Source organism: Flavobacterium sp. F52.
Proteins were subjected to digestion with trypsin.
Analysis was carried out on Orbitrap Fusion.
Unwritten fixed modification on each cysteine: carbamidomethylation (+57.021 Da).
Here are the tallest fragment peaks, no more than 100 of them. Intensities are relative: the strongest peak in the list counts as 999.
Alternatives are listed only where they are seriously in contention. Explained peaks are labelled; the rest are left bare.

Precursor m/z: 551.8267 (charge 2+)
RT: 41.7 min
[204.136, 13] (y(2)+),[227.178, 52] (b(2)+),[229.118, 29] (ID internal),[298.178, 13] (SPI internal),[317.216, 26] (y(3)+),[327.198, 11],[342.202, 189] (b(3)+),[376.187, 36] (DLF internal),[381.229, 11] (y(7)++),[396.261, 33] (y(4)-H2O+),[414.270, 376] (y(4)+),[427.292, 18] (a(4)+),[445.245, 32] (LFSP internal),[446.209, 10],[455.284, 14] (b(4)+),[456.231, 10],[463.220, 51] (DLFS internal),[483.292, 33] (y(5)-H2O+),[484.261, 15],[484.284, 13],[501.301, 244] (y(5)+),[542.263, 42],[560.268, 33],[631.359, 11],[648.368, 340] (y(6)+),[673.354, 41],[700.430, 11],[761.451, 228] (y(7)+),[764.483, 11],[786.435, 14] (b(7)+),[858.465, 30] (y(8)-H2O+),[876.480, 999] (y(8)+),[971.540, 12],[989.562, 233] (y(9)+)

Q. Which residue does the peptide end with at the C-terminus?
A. K (lysine).

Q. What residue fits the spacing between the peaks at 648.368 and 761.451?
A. They sit 113.083 apart, and that matches leucine or isoleucine (L/I) (residue mass 113.084).

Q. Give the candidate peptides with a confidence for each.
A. IIDLFSPIGK (confidence 99%)

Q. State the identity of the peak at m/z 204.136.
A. m/z 204.136 is due to y(2)+, that is, the last 2 residues (GK), charge 1+.

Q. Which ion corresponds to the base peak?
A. At m/z 876.480: y(8)+, corresponding to the last 8 residues (DLFSPIGK), charge 1+.